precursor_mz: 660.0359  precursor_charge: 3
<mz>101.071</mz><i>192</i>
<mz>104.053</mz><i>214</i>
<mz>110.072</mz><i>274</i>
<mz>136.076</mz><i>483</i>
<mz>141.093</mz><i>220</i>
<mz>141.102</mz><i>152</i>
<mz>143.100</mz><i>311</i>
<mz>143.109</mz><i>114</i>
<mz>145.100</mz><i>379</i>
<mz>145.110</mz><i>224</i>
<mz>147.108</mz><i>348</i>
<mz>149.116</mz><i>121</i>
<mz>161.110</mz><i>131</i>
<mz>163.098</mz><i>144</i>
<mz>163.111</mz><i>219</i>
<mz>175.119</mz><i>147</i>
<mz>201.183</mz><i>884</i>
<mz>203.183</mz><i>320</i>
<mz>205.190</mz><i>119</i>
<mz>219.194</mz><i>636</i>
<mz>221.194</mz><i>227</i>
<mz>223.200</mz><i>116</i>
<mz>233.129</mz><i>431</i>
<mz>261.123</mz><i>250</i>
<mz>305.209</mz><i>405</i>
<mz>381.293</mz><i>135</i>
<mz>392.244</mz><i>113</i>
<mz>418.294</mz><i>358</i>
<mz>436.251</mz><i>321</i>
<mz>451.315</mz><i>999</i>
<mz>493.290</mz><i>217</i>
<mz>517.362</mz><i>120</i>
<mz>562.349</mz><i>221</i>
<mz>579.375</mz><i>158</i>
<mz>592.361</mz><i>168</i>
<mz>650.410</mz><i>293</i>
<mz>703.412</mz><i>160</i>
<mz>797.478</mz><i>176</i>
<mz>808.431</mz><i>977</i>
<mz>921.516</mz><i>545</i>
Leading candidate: (+304.21)-STVTDLPYFAQK(+304.21)
ID confidence: more likely than not
Other contenders: (+304.21)-STVTDIPYFAQK(+304.21) - less likely
Measured neutral mass: 1977.086 Da
Fragment annotation, assuming the first: 451.315 is y1 | 579.375 is y2 | 650.410 is y3 | 797.478 is y4 | 392.244 is b1 | 493.290 is b2 | 592.361 is b3 | 808.431 is b5 | 921.516 is b6 | 562.349 is y2-NH3 | 101.071 is Imm-Q | 136.076 is Imm-Y | 305.209 is intact tag

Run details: The analysed material came from Prorocentrum donghaiense. Trizol protein extraction, reduction/alkylation, trypsin digestion, C18 desalting, iTRAQ 8-plex labelling, high-pH reversed-phase fractionation, nano-LC-MS/MS on a Q Exactive. Recorded for this sample: material: cells; medium: K medium in filtered seawater (30 psu); itraq mix: 19, 22, 25 and 28 °C, two biological replicates each. The peptides result from digestion with trypsin. Tandem mass spectra were obtained on Q Exactive by means of HCD fragmentation.